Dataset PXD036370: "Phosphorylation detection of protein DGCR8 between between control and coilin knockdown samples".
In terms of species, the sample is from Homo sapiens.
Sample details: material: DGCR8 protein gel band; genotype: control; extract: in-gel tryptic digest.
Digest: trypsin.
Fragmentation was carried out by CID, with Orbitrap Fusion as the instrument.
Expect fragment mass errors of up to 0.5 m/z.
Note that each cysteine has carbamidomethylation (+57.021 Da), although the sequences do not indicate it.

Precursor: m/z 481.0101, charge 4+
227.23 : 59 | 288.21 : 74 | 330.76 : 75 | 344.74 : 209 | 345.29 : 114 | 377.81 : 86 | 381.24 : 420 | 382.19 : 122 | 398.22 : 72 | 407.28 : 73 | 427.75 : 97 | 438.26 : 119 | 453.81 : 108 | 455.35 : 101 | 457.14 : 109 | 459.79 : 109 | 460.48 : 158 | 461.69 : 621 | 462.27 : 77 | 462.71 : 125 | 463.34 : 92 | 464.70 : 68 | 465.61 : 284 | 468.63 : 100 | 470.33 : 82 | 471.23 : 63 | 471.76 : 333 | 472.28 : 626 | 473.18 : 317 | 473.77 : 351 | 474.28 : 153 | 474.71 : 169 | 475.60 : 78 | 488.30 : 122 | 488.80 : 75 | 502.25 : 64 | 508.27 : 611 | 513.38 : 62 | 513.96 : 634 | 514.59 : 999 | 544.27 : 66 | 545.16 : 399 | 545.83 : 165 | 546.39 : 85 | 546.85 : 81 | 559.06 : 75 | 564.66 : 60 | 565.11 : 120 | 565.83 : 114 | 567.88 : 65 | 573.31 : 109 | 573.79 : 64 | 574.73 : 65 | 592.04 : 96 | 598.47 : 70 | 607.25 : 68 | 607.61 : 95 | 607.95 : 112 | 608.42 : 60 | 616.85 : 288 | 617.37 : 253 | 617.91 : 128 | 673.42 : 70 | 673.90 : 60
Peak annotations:
344.74 b6++ or y5++
381.24 b3+
382.19 b3+ iso1
438.26 y3+
488.30 b9++
513.96 y13+++
573.31 y9++
607.95 b11-H2O++ or y10-H2O++
616.85 y10++ or b11++
Best candidate: KHDPPLSSIPCLHYKK picked at isotope +1
ID confidence: secure, 99%
Mods: only the fixed ones; Elemental formula: C87H138N24O23S; Intensity explained: 19%; Cleavages seen: 4 of 15; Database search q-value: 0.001; From protein: Microprocessor complex subunit DGCR8 (DGCR8, Q8WYQ5); Residues: 342-357; Order not shown by the fragments: K1-D3, P4-S7, S8-I9, P10-H13, Y14-K16